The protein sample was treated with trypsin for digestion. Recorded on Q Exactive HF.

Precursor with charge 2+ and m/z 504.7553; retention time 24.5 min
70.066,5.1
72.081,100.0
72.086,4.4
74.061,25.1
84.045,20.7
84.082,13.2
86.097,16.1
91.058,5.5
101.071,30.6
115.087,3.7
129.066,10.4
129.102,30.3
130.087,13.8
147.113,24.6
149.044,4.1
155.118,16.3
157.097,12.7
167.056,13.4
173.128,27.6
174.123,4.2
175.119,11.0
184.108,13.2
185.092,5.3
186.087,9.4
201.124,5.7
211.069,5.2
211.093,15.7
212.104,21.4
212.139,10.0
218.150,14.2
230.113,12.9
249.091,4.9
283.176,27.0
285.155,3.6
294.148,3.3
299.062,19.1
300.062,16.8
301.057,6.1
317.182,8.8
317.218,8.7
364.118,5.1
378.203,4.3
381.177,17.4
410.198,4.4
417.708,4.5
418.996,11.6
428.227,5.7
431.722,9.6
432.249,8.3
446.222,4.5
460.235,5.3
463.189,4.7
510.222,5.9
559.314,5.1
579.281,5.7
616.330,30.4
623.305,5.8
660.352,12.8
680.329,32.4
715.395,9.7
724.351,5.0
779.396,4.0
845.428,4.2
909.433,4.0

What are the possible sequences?
- AGTVTM(ox)DVAK: 0.99

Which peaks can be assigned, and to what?
m/z 147.113: y(1)
m/z 218.150: y(2)
m/z 317.218: y(3)
m/z 432.249: y(4)
m/z 579.281: y(5)
m/z 680.329: y(6)
m/z 779.396: y(7)
m/z 129.066: b(2)
m/z 230.113: b(3)
m/z 129.102: y(1)-18
m/z 130.087: y(1)-17
m/z 201.124: y(2)-17
m/z 616.330: y(6)-64
m/z 715.395: y(7)-64
m/z 431.722: y(8)-18^2+
m/z 460.235: y(9)-18^2+
m/z 212.104: b(3)-18
m/z 101.071: a(2)
m/z 364.118: int. TM(ox)D
m/z 463.189: int. VTM(ox)D
m/z 72.081: imm. V
m/z 74.061: imm. T
m/z 84.082: imm. K-17

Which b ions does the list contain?
b2 and b3.

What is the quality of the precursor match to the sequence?
Expected m/z 504.7551; deviation +0.3 ppm.

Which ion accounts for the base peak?
Assignment for m/z 72.081: imm. V, i.e. the immonium ion of valine.

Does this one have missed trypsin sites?
No site was missed.